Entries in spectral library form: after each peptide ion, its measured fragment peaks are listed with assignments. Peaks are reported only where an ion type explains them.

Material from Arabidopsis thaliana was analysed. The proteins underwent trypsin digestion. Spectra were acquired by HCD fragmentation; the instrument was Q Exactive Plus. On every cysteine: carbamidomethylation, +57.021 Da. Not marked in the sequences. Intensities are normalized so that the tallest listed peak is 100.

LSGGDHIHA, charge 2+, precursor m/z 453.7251
110.072;82.1 (immonium H)
117.066;8.8 (internal-SG-CO)
145.061;16.0 (internal-SG)
173.128;85.1 (a2)
183.112;7.2 (b2-H2O)
201.123;25.9 (b2)
209.103;16.5 (y2-H2O)
223.155;11.8 (internal-HI-CO)
225.098;4.5 (internal-DH-CO)
227.113;100.0 (y2)
239.132;8.1 (y4++)
251.150;28.7 (internal-HI)
253.094;4.1 (internal-DH)
310.113;12.3 (internal-GDH)
325.156;11.5 (y6++)
340.197;24.6 (y3)
353.666;29.8 (y7++)
366.175;4.6 (internal-DHI)
367.136;52.0 (internal-GGDH)
397.182;24.1 (y8++)
423.197;8.4 (internal-GDHI)
477.257;16.0 (y4)
539.257;56.7 (a6)
549.241;14.5 (b6-H2O)
567.252;66.9 (b6)
592.280;5.6 (y5)
631.294;5.0 (y6-H2O)
649.302;7.1 (y6)
688.314;5.8 (y7-H2O)
706.325;33.5 (y7)
793.357;45.8 (y8)
How sure: 0.99

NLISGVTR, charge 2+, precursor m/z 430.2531
112.088;7.7 (immonium R-NH3)
158.093;12.5 (y1-NH3)
175.119;45.3 (y1)
200.140;100.0 (a2)
228.135;24.3 (b2)
240.134;5.9 (internal-ISG-H2O)
258.144;7.4 (internal-ISG)
259.140;18.3 (y2-NH3)
341.219;7.5 (b3)
345.178;5.2 (internal-SGVT)
432.257;13.9 (y4)
519.289;69.7 (y5)
632.373;66.5 (y6)
745.452;23.0 (y7)
How sure: 0.99

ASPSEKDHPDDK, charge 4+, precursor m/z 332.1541
102.056;6.8 (immonium E)
110.072;100.0 (immonium H)
129.103;87.7 (y1-H2O)
130.086;47.8 (y1-NH3)
131.082;45.4 (a2)
147.113;46.2 (y1)
159.076;20.6 (b2)
189.086;10.6 (y3++)
237.613;12.2 (y4++)
244.130;9.5 (y2-H2O)
262.140;44.7 (y2)
328.114;12.0 (internal-PDD)
359.155;7.3 (y3-H2O)
377.165;10.5 (y3)
419.194;6.6 (y7-NH3++)
474.222;28.1 (y4)
492.224;6.3 (y8++)
535.745;12.0 (y9++)
How sure: 0.99

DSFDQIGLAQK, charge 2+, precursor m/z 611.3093
101.071;9.4 (immonium Q)
120.081;100.0 (immonium F)
129.102;15.6 (y1-H2O)
130.086;9.0 (y1-NH3)
143.118;3.9 (internal-IG-CO)
147.113;13.5 (y1)
171.113;6.0 (internal-IG)
175.071;15.1 (a2)
200.103;6.7 (internal-AQ)
203.066;7.6 (b2)
207.113;7.3 (internal-SF-CO)
217.098;5.2 (internal-SF-H2O)
235.107;5.6 (internal-SF)
242.149;5.2 (internal-QI)
244.093;8.3 (internal-DQ)
257.161;6.7 (y2-H2O)
258.145;12.1 (y2-NH3)
263.103;7.3 (internal-FD)
275.171;7.0 (y2)
332.124;7.0 (b3-H2O)
346.208;14.9 (y3)
391.160;4.3 (internal-FDQ)
459.291;4.7 (y4)
516.314;20.1 (y5)
629.399;8.9 (y6)
740.431;5.5 (y7-NH3)
872.483;6.4 (y8)
How sure: 0.99